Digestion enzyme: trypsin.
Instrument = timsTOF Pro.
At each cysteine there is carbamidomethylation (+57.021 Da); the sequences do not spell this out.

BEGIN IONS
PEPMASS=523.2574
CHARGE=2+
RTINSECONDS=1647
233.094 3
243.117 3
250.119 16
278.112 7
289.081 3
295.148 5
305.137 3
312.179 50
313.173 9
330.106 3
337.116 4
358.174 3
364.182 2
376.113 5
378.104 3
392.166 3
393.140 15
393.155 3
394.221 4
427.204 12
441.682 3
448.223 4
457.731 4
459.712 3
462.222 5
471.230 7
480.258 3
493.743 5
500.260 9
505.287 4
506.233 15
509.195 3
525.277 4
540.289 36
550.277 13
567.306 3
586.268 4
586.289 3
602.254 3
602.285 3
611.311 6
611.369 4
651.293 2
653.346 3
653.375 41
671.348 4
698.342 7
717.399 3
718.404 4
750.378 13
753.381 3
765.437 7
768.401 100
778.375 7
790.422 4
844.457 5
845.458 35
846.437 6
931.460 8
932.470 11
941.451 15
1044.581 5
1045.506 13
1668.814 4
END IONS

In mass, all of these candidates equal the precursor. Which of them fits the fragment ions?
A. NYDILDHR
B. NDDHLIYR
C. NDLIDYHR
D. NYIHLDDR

A, which is NYDILDHR. Ion types: b and y; matched: 9 for A, 1 for B, 2 for C and 3 for D.

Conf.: 99%
Fragment ions: y2 = 312.179, y3 = 427.204, y4 = 540.289, y5 = 653.375, y6 = 768.401, y7 = 931.460, b2 = 278.112, b3 = 393.140, b4 = 506.233, y2-NH3 = 295.148, y6-H2O = 750.378, b3-NH3 = 376.113, b5-NH3 = 602.285, a2 = 250.119, p = 1045.506